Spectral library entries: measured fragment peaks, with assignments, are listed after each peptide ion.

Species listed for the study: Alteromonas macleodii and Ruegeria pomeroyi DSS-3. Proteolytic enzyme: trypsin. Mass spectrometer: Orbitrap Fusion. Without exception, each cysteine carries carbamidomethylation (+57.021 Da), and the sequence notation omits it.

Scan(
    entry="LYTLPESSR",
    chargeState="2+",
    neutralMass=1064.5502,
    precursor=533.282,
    productMz=np.array([155.081, 158.092, 169.133, 175.119, 187.144, 191.118, 197.128, 199.107, 200.102, 215.138, 219.112, 227.101, 245.128, 247.107, 249.159, 262.151, 265.118, 271.140, 271.176, 276.167, 277.154, 288.144, 288.202, 290.149, 314.134, 332.155, 332.196, 334.175, 343.185, 347.171, 349.182, 360.191, 378.202, 403.228, 418.196, 445.281, 459.737, 467.735, 468.743, 478.225, 504.277, 515.246, 518.294, 557.263, 558.249, 575.275, 577.288, 681.356, 685.362, 686.347, 688.360, 703.372, 739.372, 745.384, 771.398, 774.409, 782.403, 789.409, 799.394, 839.426, 921.478, 934.461, 936.475, 952.472]),
    y=np.array([3, 5, 4, 18, 8, 11, 3, 4, 5, 2, 9, 5, 6, 6, 57, 2, 6, 2, 2, 3, 28, 12, 44, 17, 5, 3, 7, 4, 3, 3, 16, 28, 16, 3, 2, 8, 3, 2, 5, 4, 7, 3, 2, 4, 11, 100, 3, 2, 3, 8, 19, 20, 2, 3, 3, 23, 3, 71, 4, 9, 7, 3, 7, 10]),
    ann=["", "y1-NH3", "", "y1", "internal TL-CO", "", "internal TL-H2O", "internal PE-CO", "", "internal TL", "", "internal PE", "", "internal YT-H2O", "a2", "y2", "internal YT", "", "", "", "b2", "y5²⁺", "", "", "internal PES", "y3-NH3", "", "", "", "", "y3", "b3-H2O", "b3", "", "", "", "", "y8-H2O²⁺", "", "y4", "", "", "", "y5-H2O", "y5-NH3", "y5", "", "", "", "", "y6", "", "", "", "y7-H2O", "", "", "y7", "", "", "", "y8-H2O", "", "y8"]
)
Certainty: secure, 99%

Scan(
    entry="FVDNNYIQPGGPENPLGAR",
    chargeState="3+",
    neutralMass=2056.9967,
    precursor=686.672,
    productMz=np.array([155.081, 175.119, 199.107, 209.092, 212.102, 219.149, 227.102, 229.093, 230.077, 242.149, 247.143, 278.113, 284.123, 303.177, 304.162, 323.134, 327.093, 341.145, 344.119, 392.155, 398.166, 416.261, 427.230, 438.199, 455.740, 462.160, 476.211, 479.188, 490.156, 496.289, 507.178, 513.314, 532.777, 535.213, 545.235, 552.239, 573.229, 587.801, 590.256, 610.330, 627.356, 637.224, 691.268, 708.296, 719.261, 725.324, 736.291, 753.318, 756.399, 762.390, 767.359, 826.391, 849.377, 853.451, 866.404, 910.471, 930.410, 967.494, 977.447, 1043.492, 1047.523, 1064.546, 1175.582, 1192.606]),
    y=np.array([16, 10, 4, 3, 15, 17, 10, 5, 6, 6, 6, 4, 5, 14, 5, 4, 4, 10, 10, 7, 4, 5, 12, 10, 5, 3, 3, 4, 5, 5, 12, 53, 48, 4, 4, 7, 8, 12, 17, 4, 31, 3, 3, 8, 8, 3, 13, 19, 9, 4, 4, 5, 6, 26, 4, 22, 5, 36, 4, 5, 5, 100, 6, 4]),
    ann=["internal PG", "y1", "internal PE-CO", "internal PE-H2O", "internal NP", "a2", "internal PE", "internal NN", "internal DN", "internal IQ", "b2", "internal NY", "internal GPE", "y3", "", "internal PEN-H2O", "", "internal PEN", "internal DNN", "internal NNY", "internal GPEN", "y4", "y8²⁺", "internal PENP", "y9²⁺", "", "b4", "", "", "y5-NH3", "", "y5", "y11²⁺", "", "", "internal PGGPEN", "b5-NH3", "y12-H2O²⁺", "b5", "y6-NH3", "y6", "", "", "", "", "a6", "b6-NH3", "b6", "y7", "", "", "", "b7-NH3", "y8", "b7", "y9", "", "y10", "", "", "y11-NH3", "y11", "y12-NH3", "y12"]
)
Certainty: secure, 99%

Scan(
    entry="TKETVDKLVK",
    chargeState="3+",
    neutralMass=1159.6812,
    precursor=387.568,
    productMz=np.array([158.092, 169.097, 173.128, 175.119, 183.149, 185.092, 185.128, 185.165, 195.112, 201.123, 203.103, 212.139, 213.087, 213.123, 226.118, 230.150, 231.097, 235.670, 240.135, 244.129, 244.183, 246.180, 257.155, 266.158, 294.174, 301.696, 339.200, 341.182, 341.255, 343.197, 345.224, 348.209, 357.213, 359.199, 359.268, 381.564, 401.758, 402.255, 442.227, 446.276, 448.193, 448.262, 456.285, 457.271, 458.267, 460.240, 466.205, 466.276, 473.284, 486.296, 487.358, 502.252, 521.815, 530.322, 544.319, 545.332, 559.309, 573.284, 602.387, 650.351, 668.361, 686.368, 701.465, 802.514]),
    y=np.array([12, 12, 37, 67, 14, 22, 17, 26, 24, 19, 13, 24, 30, 13, 36, 39, 18, 18, 20, 39, 14, 67, 17, 14, 26, 12, 21, 18, 15, 13, 17, 16, 28, 26, 52, 18, 19, 12, 27, 32, 18, 18, 44, 100, 18, 40, 13, 20, 25, 18, 39, 12, 12, 20, 28, 16, 13, 12, 68, 18, 36, 16, 24, 18]),
    ann=["", "", "internal TV-CO", "", "", "", "", "", "", "internal TV", "internal ET-CO", "b2-H2O", "internal ET-H2O", "b2-NH3", "", "b2", "internal ET", "y4-NH3²⁺", "", "internal DK", "y4²⁺", "y2", "", "", "", "y5²⁺", "", "b3-H2O", "y3-H2O", "internal VDK", "", "", "internal DKL", "b3", "y3", "precursor-H2O³⁺", "y7²⁺", "", "b4-H2O", "", "", "", "internal VDKL", "y8-H2O²⁺", "b8²⁺", "b4", "", "y8²⁺", "", "", "y4", "", "y9-NH3²⁺", "y9²⁺", "", "", "b5", "", "y5", "", "", "", "y6", "y7"]
)
Certainty: secure, 99%